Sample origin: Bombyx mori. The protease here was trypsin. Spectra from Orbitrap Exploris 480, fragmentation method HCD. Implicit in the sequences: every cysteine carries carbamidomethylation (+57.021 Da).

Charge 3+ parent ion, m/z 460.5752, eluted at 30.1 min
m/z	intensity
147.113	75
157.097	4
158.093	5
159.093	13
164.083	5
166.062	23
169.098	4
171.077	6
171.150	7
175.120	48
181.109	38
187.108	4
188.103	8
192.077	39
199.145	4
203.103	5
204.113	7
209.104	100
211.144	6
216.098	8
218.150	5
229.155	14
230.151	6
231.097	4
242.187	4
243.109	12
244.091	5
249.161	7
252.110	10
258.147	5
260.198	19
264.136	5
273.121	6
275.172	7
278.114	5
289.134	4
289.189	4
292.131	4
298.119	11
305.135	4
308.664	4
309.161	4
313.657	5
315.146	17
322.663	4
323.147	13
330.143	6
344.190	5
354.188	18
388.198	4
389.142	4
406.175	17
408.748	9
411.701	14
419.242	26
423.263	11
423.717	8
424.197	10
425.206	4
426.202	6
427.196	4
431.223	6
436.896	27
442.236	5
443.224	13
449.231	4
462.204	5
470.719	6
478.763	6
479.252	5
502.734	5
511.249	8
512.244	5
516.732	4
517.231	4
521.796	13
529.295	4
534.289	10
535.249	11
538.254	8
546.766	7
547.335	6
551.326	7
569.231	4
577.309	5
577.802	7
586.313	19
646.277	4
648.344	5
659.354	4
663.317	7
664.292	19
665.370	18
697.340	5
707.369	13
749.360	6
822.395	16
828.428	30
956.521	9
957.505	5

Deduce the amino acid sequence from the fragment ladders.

Precursor (3+) at m/z 460.5752: neutral mass 1378.704 Da.

y series | from C-terminus | start H2O + H+ (19.018):
y1 147.113: +128.095 = K
y2 260.198: +113.085 = L/I
y3 423.263: +163.065 = Y
y4 551.326: +128.063 = Q
y5 665.370: +114.044 = N
y6 828.428: +163.058 = Y
y7 956.521: +128.093 = K
Spacing between the final y ion and MH+: 423.19 = residues not identified by this step

The b ions, taken from the N-terminus, build up from a proton (1.007):
b2 209.104: +208.097 = possibly A + H (order not shown)
b3 323.147: +114.043 = N
b4 424.197: +101.050 = T

Combined: [208.097]NTKYNQYLK. These steps give only the mass of each gap. Mass does not tell L from I, so L stands for either.

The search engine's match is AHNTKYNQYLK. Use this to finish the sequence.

Gap 208.097 -> AH (208.096)
Peptide mass: 1378.699 Da (calculated).

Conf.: 0.99
Fragment ions: [(147.113, "y1"), (181.109, "a2"), (209.104, "b2"), (242.187, "y2-18"), (260.198, "y2"), (305.135, "b3-18"), (323.147, "b3"), (406.175, "int(YNQ)"), (423.263, "y3"), (424.197, "b4"), (436.896, "y10^3"), (470.719, "b8-17^2"), (478.763, "y7^2"), (529.295, "y8^2"), (534.289, "y4-17"), (551.326, "y4"), (577.309, "y9-18^2"), (577.802, "y9-17^2"), (586.313, "y9^2"), (648.344, "y5-17"), (665.370, "y5"), (697.340, "b6-18"), (828.428, "y6"), (956.521, "y7")]